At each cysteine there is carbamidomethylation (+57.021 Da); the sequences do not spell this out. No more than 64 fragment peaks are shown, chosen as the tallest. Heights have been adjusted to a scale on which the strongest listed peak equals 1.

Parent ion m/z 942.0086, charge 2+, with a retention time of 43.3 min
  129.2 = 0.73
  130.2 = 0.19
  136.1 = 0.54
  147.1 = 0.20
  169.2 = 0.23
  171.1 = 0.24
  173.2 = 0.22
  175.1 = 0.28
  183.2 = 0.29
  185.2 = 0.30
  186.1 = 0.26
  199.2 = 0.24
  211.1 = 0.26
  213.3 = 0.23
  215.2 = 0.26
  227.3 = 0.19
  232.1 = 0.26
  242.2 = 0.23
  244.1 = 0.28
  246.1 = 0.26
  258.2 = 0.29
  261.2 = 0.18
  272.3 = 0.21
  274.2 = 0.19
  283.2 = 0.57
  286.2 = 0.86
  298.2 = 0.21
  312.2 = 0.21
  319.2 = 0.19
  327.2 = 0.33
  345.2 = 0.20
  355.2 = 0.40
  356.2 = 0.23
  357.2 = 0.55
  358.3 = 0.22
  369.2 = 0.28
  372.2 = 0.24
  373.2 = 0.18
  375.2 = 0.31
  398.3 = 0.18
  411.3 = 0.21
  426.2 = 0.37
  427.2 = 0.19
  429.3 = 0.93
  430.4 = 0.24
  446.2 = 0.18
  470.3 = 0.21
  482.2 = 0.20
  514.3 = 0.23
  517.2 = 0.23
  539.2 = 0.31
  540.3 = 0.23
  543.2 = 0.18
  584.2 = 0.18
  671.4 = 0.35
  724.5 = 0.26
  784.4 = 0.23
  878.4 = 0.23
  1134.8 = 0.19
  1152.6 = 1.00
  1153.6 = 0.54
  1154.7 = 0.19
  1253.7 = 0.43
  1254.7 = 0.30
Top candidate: N(deam)GLACITPISALNQPGKK - probable, 95%
Modified residues: deamidation on N1
Elemental formula: C81H139N23O26S
Precursor mass error: +2.3 ppm
Intensity explained: 36%
Backbone bonds with an ion: 10 of 17
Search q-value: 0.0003
Source protein: Succinate dehydrogenase iron-sulfur subunit (sdhB, P07014)
Protein positions: 71-88
Order not shown by the fragments: N1-G2, P8-A11, N13-Q14, P15-K17
Annotation:
  129.2 = 0.73 [none]
  130.2 = 0.19 [none]
  136.1 = 0.54 [none]
  147.1 = 0.20 [y1]
  169.2 = 0.23 [none]
  171.1 = 0.24 [none]
  173.2 = 0.22 [b2]
  175.1 = 0.28 [none]
  183.2 = 0.29 [none]
  185.2 = 0.30 [none]
  186.1 = 0.26 [none]
  199.2 = 0.24 [none]
  211.1 = 0.26 [none]
  213.3 = 0.23 [none]
  215.2 = 0.26 [none]
  227.3 = 0.19 [none]
  232.1 = 0.26 [none]
  242.2 = 0.23 [none]
  244.1 = 0.28 [none]
  246.1 = 0.26 [none]
  258.2 = 0.29 [a3 or y2-NH3]
  261.2 = 0.18 [none]
  272.3 = 0.21 [none]
  274.2 = 0.19 [none]
  283.2 = 0.57 [none]
  286.2 = 0.86 [b3]
  298.2 = 0.21 [none]
  312.2 = 0.21 [none]
  319.2 = 0.19 [none]
  327.2 = 0.33 [none]
  345.2 = 0.20 [none]
  355.2 = 0.40 [none]
  356.2 = 0.23 [none]
  357.2 = 0.55 [b4]
  358.3 = 0.22 [none]
  369.2 = 0.28 [none]
  372.2 = 0.24 [none]
  373.2 = 0.18 [none]
  375.2 = 0.31 [none]
  398.3 = 0.18 [none]
  411.3 = 0.21 [y4-H2O]
  426.2 = 0.37 [none]
  427.2 = 0.19 [none]
  429.3 = 0.93 [y4]
  430.4 = 0.24 [y4 iso1]
  446.2 = 0.18 [none]
  470.3 = 0.21 [none]
  482.2 = 0.20 [none]
  514.3 = 0.23 [none]
  517.2 = 0.23 [b5]
  539.2 = 0.31 [y5-H2O]
  540.3 = 0.23 [none]
  543.2 = 0.18 [none]
  584.2 = 0.18 [none]
  671.4 = 0.35 [y6]
  724.5 = 0.26 [none]
  784.4 = 0.23 [y7]
  878.4 = 0.23 [none]
  1134.8 = 0.19 [none]
  1152.6 = 1.00 [y11]
  1153.6 = 0.54 [y11 iso1]
  1154.7 = 0.19 [none]
  1253.7 = 0.43 [y12]
  1254.7 = 0.30 [y12 iso1]

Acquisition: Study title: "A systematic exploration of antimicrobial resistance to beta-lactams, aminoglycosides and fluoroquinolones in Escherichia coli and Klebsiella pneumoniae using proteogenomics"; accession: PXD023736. Organism: Escherichia coli. Protease for the digest: trypsin. Fragment spectra were generated by HCD and measured on Orbitrap Fusion Lumos. Fragments were measured at unit resolution, so match them within 0.5 m/z.